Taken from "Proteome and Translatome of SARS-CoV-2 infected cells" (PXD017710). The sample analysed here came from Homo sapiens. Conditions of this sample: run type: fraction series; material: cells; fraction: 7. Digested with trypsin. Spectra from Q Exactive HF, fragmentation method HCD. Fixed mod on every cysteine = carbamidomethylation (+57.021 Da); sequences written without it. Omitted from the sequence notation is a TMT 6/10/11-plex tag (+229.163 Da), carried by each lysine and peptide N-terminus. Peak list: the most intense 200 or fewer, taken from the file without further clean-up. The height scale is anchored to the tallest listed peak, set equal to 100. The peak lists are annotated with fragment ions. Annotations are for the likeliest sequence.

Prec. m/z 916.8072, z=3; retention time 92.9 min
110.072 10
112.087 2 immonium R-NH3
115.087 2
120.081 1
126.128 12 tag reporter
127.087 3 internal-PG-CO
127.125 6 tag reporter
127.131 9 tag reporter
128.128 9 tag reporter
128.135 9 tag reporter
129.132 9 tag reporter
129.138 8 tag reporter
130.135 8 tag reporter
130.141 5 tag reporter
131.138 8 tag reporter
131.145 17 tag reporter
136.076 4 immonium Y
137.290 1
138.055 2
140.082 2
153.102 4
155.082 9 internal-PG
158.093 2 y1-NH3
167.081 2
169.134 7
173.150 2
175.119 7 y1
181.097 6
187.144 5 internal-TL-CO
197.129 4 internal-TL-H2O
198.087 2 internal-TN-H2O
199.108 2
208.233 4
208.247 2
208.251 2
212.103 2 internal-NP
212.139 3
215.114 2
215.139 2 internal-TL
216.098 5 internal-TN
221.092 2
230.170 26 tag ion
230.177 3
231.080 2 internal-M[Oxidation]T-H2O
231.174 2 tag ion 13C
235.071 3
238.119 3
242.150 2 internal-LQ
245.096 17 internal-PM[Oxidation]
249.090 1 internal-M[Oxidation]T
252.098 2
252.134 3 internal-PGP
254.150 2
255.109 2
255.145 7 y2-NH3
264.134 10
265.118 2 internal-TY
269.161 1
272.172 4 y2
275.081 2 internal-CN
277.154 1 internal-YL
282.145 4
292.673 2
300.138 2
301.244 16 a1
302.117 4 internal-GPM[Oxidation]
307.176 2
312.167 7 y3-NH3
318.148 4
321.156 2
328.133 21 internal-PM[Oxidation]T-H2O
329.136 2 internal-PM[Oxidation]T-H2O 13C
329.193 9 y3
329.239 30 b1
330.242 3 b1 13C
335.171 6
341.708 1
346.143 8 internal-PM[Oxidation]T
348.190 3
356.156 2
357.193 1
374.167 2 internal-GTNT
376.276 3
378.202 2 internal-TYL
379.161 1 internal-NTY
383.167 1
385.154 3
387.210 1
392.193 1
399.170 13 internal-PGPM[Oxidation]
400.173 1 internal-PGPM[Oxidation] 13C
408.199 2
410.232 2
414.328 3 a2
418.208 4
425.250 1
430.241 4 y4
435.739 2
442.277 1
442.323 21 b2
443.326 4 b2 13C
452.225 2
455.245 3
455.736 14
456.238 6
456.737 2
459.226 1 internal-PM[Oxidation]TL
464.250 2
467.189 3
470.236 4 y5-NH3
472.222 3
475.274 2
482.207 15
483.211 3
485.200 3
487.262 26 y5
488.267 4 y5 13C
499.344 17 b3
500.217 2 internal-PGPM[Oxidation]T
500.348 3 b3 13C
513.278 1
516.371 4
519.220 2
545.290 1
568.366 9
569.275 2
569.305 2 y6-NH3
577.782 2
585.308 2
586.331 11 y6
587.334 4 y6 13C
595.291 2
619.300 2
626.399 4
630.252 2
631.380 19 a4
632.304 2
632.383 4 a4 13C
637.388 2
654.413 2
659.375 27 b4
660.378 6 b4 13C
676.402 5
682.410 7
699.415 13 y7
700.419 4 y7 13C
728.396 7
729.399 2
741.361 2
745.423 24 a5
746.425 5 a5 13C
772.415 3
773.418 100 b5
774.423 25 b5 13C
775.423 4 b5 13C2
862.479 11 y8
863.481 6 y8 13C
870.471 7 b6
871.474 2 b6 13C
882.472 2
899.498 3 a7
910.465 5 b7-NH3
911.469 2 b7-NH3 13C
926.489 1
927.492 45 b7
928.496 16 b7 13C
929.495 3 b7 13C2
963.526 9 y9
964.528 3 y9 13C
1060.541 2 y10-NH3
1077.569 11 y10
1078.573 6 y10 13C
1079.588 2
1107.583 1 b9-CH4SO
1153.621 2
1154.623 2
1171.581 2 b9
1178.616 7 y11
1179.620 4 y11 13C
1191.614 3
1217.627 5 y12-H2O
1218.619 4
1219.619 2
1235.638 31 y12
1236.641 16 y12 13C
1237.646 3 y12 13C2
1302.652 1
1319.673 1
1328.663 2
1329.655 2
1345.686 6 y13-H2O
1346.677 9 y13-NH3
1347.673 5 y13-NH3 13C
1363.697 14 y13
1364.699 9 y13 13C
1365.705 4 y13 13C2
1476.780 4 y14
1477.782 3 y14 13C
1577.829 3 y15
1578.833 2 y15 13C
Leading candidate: VLGCNPGPM[Oxidation]TLQGTNTYLVGTGPR
Probability correct: 0.99
Calculated monoisotopic mass: 2747.3938 Da; Bonds covered: 22 of 23; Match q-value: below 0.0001; Measured neutral mass: 2747.400 Da; Residues whose order the peaks leave open: P8-M9